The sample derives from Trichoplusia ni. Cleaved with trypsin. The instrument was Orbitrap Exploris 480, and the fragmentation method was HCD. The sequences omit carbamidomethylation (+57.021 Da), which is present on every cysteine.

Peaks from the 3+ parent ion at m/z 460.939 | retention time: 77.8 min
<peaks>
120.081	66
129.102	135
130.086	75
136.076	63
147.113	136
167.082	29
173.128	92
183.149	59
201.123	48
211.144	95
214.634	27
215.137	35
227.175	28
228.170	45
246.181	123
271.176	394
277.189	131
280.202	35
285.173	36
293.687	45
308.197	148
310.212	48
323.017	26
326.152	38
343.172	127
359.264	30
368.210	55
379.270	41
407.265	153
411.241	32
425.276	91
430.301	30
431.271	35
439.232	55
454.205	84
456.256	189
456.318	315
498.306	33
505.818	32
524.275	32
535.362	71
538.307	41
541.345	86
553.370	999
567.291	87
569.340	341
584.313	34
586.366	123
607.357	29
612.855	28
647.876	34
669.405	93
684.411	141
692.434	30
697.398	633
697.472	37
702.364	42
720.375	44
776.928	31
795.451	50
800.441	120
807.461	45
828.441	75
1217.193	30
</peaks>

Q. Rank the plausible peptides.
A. ADRLLQMPPIVK
Confidence: 0.99
Alternative assignments: nothing close

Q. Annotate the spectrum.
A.
ion	m/z
y1+	147.113
y2+	246.181
y3+	359.264
y4+	456.318
y5+	553.370
y5++	277.189
y6+	684.411
b3+	343.172
b4+	456.256
b5+	569.340
b5++	285.173
b6+	697.398
b7+	828.441
y1-H2O+	129.102
y1-NH3+	130.086
y2-H2O+	228.170
b4-NH3+	439.232
a5+	541.345
a6+	669.405
a7+	800.441
PI-CO internal	183.149
PI internal	211.144
LL internal	227.175
PPI internal	308.197
PIV internal	310.212
MPP internal	326.152
PPIV internal	407.265
DRLL internal	498.306

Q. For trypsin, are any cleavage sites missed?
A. 1; cleavage was missed after R3.

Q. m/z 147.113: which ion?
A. Identity of m/z 147.113: y1+ - the last residue (K), charge 1+.

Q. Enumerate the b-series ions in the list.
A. b3, b4, b5, b6 and b7.